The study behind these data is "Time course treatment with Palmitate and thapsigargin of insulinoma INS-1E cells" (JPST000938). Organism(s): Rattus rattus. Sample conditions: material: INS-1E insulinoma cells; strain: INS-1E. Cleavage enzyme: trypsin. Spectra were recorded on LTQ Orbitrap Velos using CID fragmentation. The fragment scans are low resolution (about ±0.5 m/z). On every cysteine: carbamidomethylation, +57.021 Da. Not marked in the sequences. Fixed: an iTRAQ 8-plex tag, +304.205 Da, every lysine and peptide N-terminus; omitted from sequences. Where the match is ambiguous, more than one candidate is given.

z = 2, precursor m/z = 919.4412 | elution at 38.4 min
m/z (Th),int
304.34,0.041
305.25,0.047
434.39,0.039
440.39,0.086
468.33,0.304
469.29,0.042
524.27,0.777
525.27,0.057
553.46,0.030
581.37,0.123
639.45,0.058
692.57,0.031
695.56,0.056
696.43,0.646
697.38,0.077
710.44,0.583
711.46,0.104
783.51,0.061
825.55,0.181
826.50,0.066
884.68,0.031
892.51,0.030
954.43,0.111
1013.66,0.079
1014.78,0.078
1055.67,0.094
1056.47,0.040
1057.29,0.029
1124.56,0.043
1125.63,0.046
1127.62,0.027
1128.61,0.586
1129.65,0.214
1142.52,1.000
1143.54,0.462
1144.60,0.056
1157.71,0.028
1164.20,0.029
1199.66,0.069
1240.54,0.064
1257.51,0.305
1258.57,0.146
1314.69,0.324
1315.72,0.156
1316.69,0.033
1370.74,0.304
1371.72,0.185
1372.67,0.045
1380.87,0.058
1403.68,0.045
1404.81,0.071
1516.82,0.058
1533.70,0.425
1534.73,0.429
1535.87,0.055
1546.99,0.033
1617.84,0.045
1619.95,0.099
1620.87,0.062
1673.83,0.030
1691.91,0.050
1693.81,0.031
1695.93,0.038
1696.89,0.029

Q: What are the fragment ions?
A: 524.27 (y4), 639.45 (y5), 710.44 (y6), 825.55 (y7), 954.43 (y8), 1055.67 (y9), 1142.52 (y10), 1257.51 (y11), 1370.74 (y12), 468.33 (b1), 581.37 (b2), 696.43 (b3), 783.51 (b4), 1013.66 (b6), 1128.61 (b7), 1199.66 (b8), 1314.69 (b9), 1124.56 (y10-H2O), 1240.54 (y11-NH3), 440.39 (a1), 553.46 (a2), 469.29 (b1 isotope), 525.27 (y4 isotope), 697.38 (b3 isotope), 711.46 (y6 isotope), 826.50 (y7 isotope), 1129.65 (b7 isotope), 1143.54 (y10 isotope), 1258.57 (y11 isotope), 1315.72 (b9 isotope), 1371.72 (y12 isotope)

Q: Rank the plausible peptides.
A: YLDSTEDADSYVR, 99%